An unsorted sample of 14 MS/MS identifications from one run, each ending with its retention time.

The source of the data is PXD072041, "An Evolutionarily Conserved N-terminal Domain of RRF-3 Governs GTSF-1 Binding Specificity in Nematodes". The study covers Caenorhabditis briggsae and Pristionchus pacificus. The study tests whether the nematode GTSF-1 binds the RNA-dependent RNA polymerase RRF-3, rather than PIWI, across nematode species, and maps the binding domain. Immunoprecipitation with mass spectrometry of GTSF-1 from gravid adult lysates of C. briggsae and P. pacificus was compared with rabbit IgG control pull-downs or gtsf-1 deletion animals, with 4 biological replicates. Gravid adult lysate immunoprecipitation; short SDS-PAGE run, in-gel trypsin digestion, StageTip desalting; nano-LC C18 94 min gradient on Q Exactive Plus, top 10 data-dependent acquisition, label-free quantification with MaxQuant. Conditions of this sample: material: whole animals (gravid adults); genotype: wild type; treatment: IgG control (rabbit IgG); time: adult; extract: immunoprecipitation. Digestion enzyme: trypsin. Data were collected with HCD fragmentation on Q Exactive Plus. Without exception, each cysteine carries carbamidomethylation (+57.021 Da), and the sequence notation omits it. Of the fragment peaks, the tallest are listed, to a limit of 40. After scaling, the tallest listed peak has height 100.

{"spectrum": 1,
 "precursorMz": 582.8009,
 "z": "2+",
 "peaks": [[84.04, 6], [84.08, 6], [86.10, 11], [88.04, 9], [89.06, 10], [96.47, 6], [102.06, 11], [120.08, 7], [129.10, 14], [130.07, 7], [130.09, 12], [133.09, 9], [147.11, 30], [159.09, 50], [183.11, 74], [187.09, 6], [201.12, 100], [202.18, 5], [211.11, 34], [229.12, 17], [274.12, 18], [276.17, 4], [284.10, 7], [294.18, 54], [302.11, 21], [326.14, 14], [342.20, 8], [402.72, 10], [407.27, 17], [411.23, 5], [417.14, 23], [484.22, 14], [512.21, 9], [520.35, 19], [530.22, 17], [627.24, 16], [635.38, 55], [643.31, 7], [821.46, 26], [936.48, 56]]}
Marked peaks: immonium E-H2O (84.04), immonium K-NH3 (84.08), immonium L/I (86.10), immonium D (88.04), a1 (102.06), immonium F (120.08), y1-H2O (129.10), y1-NH3 (130.09), y1 (147.11), immonium W (159.09), a2 (201.12), b2-H2O (211.11), b2 (229.12), int. DW-CO (274.12), y2-H2O (276.17), y2 (294.18), int. DW (302.11), b3-H2O (326.14), int. DLI (342.20), y6-NH3++ (402.72), y3 (407.27), y6++ (411.23), int. DWD (417.14), b4-H2O (512.21), y4 (520.35), b4 (530.22), b5-H2O (627.24), y5 (635.38), y6 (821.46), y7 (936.48)
Proposed peptide: EVDWDLIFK (prob. 99%)
Retention time: 89.0 min

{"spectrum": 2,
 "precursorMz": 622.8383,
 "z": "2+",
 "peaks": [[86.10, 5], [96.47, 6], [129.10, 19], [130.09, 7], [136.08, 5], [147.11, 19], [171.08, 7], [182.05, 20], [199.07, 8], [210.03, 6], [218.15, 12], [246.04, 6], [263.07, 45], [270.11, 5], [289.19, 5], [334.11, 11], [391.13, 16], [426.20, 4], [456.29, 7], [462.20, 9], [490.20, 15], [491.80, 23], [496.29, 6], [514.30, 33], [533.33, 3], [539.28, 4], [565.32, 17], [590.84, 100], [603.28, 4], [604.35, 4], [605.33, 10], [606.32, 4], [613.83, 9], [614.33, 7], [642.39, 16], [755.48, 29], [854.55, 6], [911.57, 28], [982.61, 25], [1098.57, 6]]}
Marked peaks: immonium L/I (86.10), y1-H2O (129.10), y1-NH3 (130.09), y1 (147.11), b2-CH4SO (199.07), y2 (218.15), b2 (263.07), b3-CH4SO (270.11), y3 (289.19), b3 (334.11), b4 (391.13), b5-CH4SO (426.20), y9++ (456.29), a5 (462.20), b5 (490.20), y10++ (491.80), y5 (514.30), y11-CH4SO++ (533.33), b6-CH4SO (539.28), y11++ (565.32), precursor-CH4SO++ (590.84), b6 (603.28), precursor-H2O++ (613.83), precursor-NH3++ (614.33), y6 (642.39), y7 (755.48), y8 (854.55), y9 (911.57), y10 (982.61), b11 (1098.57)
Proposed peptide: DM[Oxidation]AGVLKPQAAK (prob. 99%)
Retention time: 31.0 min

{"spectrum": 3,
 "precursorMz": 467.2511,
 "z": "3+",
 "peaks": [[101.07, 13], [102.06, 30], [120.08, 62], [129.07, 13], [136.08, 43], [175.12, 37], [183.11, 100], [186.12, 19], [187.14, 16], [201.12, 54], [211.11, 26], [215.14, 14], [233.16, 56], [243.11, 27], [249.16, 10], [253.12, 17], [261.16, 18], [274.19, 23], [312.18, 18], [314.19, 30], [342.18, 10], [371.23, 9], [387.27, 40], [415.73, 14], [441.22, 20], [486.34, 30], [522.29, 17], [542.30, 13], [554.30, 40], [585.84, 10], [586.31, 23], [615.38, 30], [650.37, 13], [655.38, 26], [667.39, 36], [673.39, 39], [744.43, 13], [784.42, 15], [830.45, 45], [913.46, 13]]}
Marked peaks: a1 (102.06), immonium Y (136.08), y1 (175.12), a2 (201.12), b2-H2O (211.11), int. GAN (243.11), y2 (312.18), int. VGAN (342.18), y6++ (415.73), y3 (441.22), y8++ (522.29), y4 (554.30), y10++ (586.31), y5-NH3 (650.37), y5 (667.39), y6 (830.45)
Proposed peptide: EVGANVYILEHR (prob. 99%)
Retention time: 64.1 min

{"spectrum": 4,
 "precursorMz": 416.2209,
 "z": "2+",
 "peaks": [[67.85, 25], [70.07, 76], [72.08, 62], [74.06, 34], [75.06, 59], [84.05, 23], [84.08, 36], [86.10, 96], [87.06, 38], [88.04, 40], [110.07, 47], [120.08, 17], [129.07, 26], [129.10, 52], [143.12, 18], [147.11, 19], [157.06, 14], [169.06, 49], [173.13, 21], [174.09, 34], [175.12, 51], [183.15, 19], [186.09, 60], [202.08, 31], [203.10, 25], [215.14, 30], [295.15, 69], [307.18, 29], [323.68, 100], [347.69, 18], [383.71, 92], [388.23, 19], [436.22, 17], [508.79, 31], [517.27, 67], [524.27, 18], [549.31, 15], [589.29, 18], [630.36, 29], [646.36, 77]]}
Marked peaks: immonium V (72.08), immonium E-H2O (84.05), immonium L/I (86.10), a1 (87.06), a2 (174.09), y1 (175.12), b2 (202.08), y3 (388.23), y4 (517.27), y5 (630.36)
Proposed peptide: NSIEVNR (prob. 98%)
Retention time: 23.3 min

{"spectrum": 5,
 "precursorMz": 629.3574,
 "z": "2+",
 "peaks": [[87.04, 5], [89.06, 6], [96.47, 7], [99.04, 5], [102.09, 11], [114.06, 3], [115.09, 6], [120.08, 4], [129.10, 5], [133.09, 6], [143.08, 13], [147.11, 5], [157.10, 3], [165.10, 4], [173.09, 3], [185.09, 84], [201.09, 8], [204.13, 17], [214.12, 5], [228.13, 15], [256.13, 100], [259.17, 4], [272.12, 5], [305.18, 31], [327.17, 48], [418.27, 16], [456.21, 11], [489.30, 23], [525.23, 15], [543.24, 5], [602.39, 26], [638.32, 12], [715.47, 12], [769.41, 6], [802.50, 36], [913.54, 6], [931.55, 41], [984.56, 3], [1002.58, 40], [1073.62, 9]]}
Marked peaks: b1 (114.06), int. AA-CO (115.09), y1-H2O (129.10), int. AA (143.08), y1 (147.11), a2 (157.10), int. AE-CO (173.09), b2 (185.09), int. AE (201.09), y2 (204.13), int. AAA (214.12), a3 (228.13), b3 (256.13), int. AAE (272.12), y3 (305.18), b4 (327.17), y4 (418.27), b5 (456.21), y5 (489.30), b6-H2O (525.23), b6 (543.24), y6 (602.39), b7-H2O (638.32), y7 (715.47), b8 (769.41), y8 (802.50), y9-H2O (913.54), y9 (931.55), y10 (1002.58), y11 (1073.62)
Proposed peptide: [Acetyl]-AAAAESILALTGK (prob. 99%)
Retention time: 94.2 min

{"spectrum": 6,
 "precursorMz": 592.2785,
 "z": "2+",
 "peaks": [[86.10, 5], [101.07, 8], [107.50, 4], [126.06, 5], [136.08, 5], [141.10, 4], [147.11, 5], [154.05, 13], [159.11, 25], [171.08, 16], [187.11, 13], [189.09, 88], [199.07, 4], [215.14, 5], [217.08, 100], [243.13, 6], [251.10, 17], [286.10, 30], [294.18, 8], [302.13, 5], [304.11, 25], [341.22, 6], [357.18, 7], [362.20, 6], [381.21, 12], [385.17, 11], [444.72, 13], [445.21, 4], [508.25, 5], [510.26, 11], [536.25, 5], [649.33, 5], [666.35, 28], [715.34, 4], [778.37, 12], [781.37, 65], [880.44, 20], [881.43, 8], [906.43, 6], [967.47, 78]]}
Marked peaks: y1 (147.11), int. SV-CO (159.11), int. SV (187.11), a2 (189.09), b2-H2O (199.07), b2 (217.08), b3-H2O (286.10), y2 (294.18), int. SVD (302.13), b3 (304.11), y3 (381.21), b4-H2O (385.17), y4 (510.26), y6 (666.35), y7 (781.37), y8 (880.44), y9 (967.47)
Proposed peptide: SESVDGVESFK (prob. 99%)
Retention time: 51.4 min

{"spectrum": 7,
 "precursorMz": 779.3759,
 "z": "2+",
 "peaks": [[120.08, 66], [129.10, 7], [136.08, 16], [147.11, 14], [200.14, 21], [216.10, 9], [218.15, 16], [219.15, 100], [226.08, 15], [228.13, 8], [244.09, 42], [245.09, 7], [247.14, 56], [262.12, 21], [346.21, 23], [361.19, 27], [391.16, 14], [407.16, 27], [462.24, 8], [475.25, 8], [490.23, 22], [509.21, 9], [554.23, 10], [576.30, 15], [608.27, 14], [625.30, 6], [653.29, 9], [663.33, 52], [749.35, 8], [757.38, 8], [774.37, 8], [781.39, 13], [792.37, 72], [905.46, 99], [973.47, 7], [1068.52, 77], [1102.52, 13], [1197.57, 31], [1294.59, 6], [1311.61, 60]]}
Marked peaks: immonium F (120.08), y1-H2O (129.10), immonium Y (136.08), y1 (147.11), y2-H2O (200.14), int. NE-CO (216.10), y2 (218.15), a2 (219.15), int. NE-H2O (226.08), int. NE (244.09), b2 (247.14), int. FN (262.12), y4 (346.21), b3 (361.19), int. FNE (391.16), int. NEY (407.16), a4 (462.24), y5 (475.25), b4 (490.23), int. FNEY (554.23), y6 (576.30), a5 (625.30), b5 (653.29), y7 (663.33), b6-NH3 (749.35), y8-H2O (774.37), y8 (792.37), y9 (905.46), y10 (1068.52), y11 (1197.57), y12-NH3 (1294.59), y12 (1311.61)
Proposed peptide: VFNEYLESTEGAAK (prob. 99%)
Retention time: 67.2 min

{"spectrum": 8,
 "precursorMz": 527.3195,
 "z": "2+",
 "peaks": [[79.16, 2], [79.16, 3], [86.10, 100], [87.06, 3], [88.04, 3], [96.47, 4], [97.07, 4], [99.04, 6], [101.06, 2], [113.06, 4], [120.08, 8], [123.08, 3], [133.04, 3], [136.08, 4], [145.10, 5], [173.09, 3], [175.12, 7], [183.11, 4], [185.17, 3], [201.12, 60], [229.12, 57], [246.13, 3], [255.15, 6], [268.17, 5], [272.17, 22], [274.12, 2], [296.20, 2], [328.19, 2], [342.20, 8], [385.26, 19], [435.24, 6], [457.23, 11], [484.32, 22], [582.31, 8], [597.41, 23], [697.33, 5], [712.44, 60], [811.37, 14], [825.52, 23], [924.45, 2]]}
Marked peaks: immonium L/I (86.10), a1 (88.04), y1 (175.12), a2 (201.12), b2 (229.12), y2-NH3 (255.15), y2 (272.17), int. DLV (328.19), b3 (342.20), y3 (385.26), b4 (457.23), y4 (484.32), y5 (597.41), y6 (712.44), y7 (825.52)
Proposed peptide: DLIDLVIPR (prob. 99%)
Retention time: 91.1 min

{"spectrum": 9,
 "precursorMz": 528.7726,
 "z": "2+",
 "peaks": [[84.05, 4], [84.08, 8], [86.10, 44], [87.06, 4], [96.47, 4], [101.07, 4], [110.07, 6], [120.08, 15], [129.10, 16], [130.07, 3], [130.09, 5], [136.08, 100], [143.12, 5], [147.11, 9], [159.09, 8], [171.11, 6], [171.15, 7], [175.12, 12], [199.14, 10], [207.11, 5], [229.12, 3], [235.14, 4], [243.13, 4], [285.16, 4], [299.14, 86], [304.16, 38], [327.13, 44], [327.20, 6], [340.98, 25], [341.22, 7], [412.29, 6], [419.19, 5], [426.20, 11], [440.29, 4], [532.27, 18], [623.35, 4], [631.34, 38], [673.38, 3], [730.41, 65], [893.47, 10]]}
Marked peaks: immonium E-H2O (84.05), immonium L/I (86.10), immonium Y (136.08), int. VV-CO (171.15), y1 (175.12), int. VV (199.14), int. ID (229.12), a2 (299.14), y2 (304.16), b2 (327.13), y3 (419.19), b3 (426.20), y4 (532.27), y5 (631.34), y6 (730.41), y7 (893.47)
Proposed peptide: YYVVIDER (prob. 99%)
Retention time: 61.4 min

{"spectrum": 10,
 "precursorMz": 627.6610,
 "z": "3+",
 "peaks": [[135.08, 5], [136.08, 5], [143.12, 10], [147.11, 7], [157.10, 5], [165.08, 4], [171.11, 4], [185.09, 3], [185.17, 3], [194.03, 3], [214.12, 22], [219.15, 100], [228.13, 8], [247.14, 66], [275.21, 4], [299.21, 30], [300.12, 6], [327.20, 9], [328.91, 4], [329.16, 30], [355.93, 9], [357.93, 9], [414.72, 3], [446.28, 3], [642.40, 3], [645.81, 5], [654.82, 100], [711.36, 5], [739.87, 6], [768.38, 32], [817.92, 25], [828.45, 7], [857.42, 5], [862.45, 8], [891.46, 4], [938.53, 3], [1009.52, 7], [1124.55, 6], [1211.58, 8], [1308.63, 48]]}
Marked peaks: int. GL-CO (143.12), y1 (147.11), int. VG (157.10), int. GL (171.11), int. PS (185.09), int. VGG (214.12), a2 (219.15), int. GGL (228.13), b2 (247.14), y2 (275.21), int. PSD (300.12), int. VGGL (327.20), y11-H2O++ (645.81), y11++ (654.82), y12++ (711.36), y13++ (739.87), y14++ (768.38), y15++ (817.92), y7 (862.45), y16++ (891.46), y8 (1009.52), y9 (1124.55), y10 (1211.58), y11 (1308.63)
Proposed peptide: VFVGGLPSDFSEEELKK (prob. 99%)
Retention time: 79.4 min

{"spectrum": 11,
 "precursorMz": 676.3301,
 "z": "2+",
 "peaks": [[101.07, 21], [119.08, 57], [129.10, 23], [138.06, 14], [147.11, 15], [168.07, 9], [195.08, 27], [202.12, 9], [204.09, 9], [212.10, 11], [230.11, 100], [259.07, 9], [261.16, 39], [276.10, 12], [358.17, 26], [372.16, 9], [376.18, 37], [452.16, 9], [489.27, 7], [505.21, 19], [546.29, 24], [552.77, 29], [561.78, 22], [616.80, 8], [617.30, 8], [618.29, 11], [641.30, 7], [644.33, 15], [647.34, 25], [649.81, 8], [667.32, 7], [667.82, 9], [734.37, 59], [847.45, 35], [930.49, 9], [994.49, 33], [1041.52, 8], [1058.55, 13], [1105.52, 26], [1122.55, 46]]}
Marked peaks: immonium Q (101.07), y1-H2O (129.10), y1 (147.11), a2 (202.12), b2-H2O (212.10), b2 (230.11), y2 (261.16), int. QM[Oxidation] (276.10), b3 (358.17), y3 (376.18), y4 (489.27), b4 (505.21), y5 (546.29), y10-H2O++ (552.77), y10++ (561.78), y11-H2O++ (616.80), y11-NH3++ (617.30), b5 (618.29), precursor-CH4SO++ (644.33), y6 (647.34), precursor-H2O++ (667.32), precursor-NH3++ (667.82), y7 (734.37), y8 (847.45), y9-CH4SO (930.49), y9 (994.49), y10-CH4SO (1058.55), y10-NH3 (1105.52), y10 (1122.55)
Proposed peptide: TQQM[Oxidation]LSTGIDNK (prob. 99%)
Retention time: 35.5 min

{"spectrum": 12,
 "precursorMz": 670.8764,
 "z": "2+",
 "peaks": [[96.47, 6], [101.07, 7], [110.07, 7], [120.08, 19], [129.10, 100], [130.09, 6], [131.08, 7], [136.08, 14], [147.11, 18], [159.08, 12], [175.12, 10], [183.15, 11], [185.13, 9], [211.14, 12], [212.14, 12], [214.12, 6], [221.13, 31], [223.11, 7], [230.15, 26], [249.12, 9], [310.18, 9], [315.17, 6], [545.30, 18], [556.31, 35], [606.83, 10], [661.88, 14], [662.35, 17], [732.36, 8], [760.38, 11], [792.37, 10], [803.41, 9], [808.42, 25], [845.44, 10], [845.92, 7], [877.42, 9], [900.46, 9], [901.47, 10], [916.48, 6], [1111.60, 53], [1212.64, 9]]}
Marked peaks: y1-H2O (129.10), y1-NH3 (130.09), immonium Y (136.08), y1 (147.11), b2-H2O (212.14), b2 (230.15), y2 (310.18), y9++ (556.31), y10++ (606.83), precursor-H2O++ (661.88), y7 (901.47), y9 (1111.60), y10 (1212.64)
Proposed peptide: KTPLDTVYLYK (prob. 98%)
Retention time: 71.6 min

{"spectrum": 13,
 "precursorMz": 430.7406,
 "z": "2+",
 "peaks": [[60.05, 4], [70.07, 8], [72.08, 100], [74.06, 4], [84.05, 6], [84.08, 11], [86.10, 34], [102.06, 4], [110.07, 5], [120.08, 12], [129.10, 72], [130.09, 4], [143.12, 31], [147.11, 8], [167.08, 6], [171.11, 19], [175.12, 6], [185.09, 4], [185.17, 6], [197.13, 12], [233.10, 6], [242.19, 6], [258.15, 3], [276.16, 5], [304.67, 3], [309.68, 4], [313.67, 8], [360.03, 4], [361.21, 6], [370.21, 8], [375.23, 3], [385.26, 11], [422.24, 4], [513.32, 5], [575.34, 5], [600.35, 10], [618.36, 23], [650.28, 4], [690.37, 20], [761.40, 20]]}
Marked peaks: immonium S (60.05), immonium V (72.08), immonium E-H2O (84.05), immonium K-NH3 (84.08), immonium L/I (86.10), immonium E (102.06), y1-H2O (129.10), y1-NH3 (130.09), a2 (143.12), y1 (147.11), b2 (171.11), a3 (258.15), y2 (276.16), y3 (375.23), y5 (575.34), y6 (690.37), y7 (761.40)
Proposed peptide: VADSLVEK (prob. 99%)
Retention time: 33.3 min

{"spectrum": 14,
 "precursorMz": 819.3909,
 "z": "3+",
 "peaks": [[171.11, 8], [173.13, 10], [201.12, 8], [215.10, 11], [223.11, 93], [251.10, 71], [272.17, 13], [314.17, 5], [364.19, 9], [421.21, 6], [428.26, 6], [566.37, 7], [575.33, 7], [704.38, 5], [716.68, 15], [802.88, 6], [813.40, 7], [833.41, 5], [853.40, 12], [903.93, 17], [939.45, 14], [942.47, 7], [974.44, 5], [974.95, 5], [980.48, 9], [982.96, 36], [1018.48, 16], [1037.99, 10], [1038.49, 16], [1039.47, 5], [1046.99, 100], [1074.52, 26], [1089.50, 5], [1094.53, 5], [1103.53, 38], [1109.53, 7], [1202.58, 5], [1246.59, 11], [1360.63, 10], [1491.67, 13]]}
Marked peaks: int. IG (171.11), a2 (223.11), b2 (251.10), y2 (272.17), b3 (364.19), b4 (421.21), y4 (428.26), y5 (575.33), y6 (704.38), y13++ (802.88), y7 (833.41), y14++ (853.40), y15++ (903.93), y16++ (939.45), y8 (980.48), y17++ (982.96), y18++ (1018.48), y19-H2O++ (1037.99), y19-NH3++ (1038.49), y19++ (1046.99), y20-H2O++ (1094.53), y20++ (1103.53), y9 (1109.53), y10 (1246.59), y11 (1360.63), y12 (1491.67)
Proposed peptide: SYIGASATTIMNHEFEEFGVPR (prob. 99%)
Retention time: 86.5 min